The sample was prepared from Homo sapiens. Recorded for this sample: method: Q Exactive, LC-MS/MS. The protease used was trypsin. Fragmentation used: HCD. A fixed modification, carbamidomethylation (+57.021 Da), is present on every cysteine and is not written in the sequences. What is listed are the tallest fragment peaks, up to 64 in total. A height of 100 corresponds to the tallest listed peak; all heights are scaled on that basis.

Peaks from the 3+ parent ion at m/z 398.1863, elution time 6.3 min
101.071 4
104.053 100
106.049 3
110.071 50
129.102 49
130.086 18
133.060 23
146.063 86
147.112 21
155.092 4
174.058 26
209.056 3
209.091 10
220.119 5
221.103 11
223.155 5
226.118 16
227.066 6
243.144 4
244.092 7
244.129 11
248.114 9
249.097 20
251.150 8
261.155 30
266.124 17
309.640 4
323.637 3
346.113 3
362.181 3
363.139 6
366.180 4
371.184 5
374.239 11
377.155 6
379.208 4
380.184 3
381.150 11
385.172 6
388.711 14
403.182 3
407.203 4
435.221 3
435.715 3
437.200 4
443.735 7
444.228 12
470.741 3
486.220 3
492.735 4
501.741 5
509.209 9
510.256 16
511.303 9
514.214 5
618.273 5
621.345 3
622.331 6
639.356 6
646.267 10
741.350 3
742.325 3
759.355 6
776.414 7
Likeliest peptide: (ac)-MDQHQHLNK
Probability: 90%
Molecular formula: C49H77N17O16S
Mass error: -7.0 ppm
Intensity explained: 71%
Backbone bonds with an ion: 7 of 8
Order not shown by the fragments: D2-Q3
What each peak is: 101.071 [immonium Q], 104.053 [immonium M], 110.071 [immonium H], 129.102 [y(1)-H2O], 130.086 [y(1)-NH3], 146.063 [a(1)], 147.112 [y(1)], 174.058 [b(1)], 223.155 [int(HL-CO)], 243.144 [y(2)-H2O], 244.092 [int(DQ)], 244.129 [y(2)-NH3], 251.150 [int(HL)], 261.155 [y(2)], 266.124 [int(QH)], 374.239 [y(3)], 379.208 [int(QHL)], 381.150 [int(DQH)], 388.711 [y(6)^2], 403.182 [int(HQH)], 444.228 [y(7)-NH3^2], 501.741 [y(8)-NH3^2], 509.209 [int(DQHQ)], 510.256 [y(8)^2], 511.303 [y(4)], 622.331 [y(5)-NH3], 639.356 [y(5)], 776.414 [y(6)]